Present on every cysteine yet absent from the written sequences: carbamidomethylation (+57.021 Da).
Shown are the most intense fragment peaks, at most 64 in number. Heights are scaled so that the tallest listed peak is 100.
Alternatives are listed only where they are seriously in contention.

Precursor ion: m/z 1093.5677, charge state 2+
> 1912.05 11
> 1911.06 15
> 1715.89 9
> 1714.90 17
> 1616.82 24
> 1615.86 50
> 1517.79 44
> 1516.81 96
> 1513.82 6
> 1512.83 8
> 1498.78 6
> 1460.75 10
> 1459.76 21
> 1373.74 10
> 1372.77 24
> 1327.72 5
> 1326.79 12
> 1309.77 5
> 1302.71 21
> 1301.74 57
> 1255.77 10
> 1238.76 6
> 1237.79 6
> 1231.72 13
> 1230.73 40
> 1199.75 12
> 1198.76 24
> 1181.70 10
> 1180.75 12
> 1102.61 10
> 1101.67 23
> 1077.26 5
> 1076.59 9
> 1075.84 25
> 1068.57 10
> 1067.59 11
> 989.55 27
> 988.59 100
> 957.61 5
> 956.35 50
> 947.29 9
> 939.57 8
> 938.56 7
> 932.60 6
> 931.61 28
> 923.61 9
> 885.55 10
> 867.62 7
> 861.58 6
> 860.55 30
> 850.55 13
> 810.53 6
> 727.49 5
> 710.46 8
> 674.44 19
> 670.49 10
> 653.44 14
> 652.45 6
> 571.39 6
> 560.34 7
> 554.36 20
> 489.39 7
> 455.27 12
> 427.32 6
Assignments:
- 988.59: y10
- 1516.81: y16
- 1301.74: y13
- 956.35: y20++
- 1615.86: y17
- 1517.79: y16 isotope
- 1230.73: y12
- 860.55: y8
- 931.61: y9
- 989.55: y10 isotope
- 1372.77: y14
- 1198.76: b12
- 1616.82: y17 isotope
- 1101.67: y11
- 1302.71: y13 isotope
- 1459.76: y15
- 554.36: b5-NH3
- 674.44: y7
- 1714.90: y18
- 1911.06: y20
- 653.44: b6-NH3
- 1231.72: y12 isotope
- 1199.75: b12 isotope
- 455.27: b4-NH3
- 1180.75: b12-H2O
- 1326.79: b14
- 1067.59: b11-H2O
- 1912.05: y20 isotope
- 885.55: b9
- 1460.75: y15 isotope
- 1373.74: y14 isotope
- 670.49: b6
- 1255.77: b13
- 1102.61: y11 isotope
- 947.29: y20-H2O++
- 1715.89: y18 isotope
- 710.46: b7-NH3
- 939.57: b10-NH3
- 1512.83: b15
- 938.56: b10-H2O
- 489.39: y5
- 560.34: y6
- 867.62: b9-H2O
- 932.60: y9 isotope
- 861.58: y8 isotope
- 1237.79: b13-H2O
- 1513.82: b15 isotope
- 571.39: b5
- 652.45: b6-H2O
- 1498.78: y16-H2O
- 1309.77: b14-NH3
- 1327.72: b14 isotope
- 727.49: b7
Leading candidate: QFPVVVGSAAELGAWNAGEGVK - near certain
PTMs: none
Calculated monoisotopic mass: 2185.1168 Da
Precursor mass error: +1.9 ppm
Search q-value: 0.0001
Species: Chlamydomonas reinhardtii
Measured neutral mass: 2185.121 Da

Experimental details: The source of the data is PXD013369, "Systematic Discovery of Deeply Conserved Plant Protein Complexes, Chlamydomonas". The sample under study is from Chlamydomonas reinhardtii. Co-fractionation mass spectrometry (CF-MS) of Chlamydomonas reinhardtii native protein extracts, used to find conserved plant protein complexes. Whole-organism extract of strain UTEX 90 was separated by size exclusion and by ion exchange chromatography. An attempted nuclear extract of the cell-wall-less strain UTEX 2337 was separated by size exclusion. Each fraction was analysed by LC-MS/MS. Experimental condition: run type: fraction series; material: whole cells; fraction: 50. Protease: trypsin. Precursor fragmentation: CID. The fragment scans are low resolution (about ±0.5 m/z).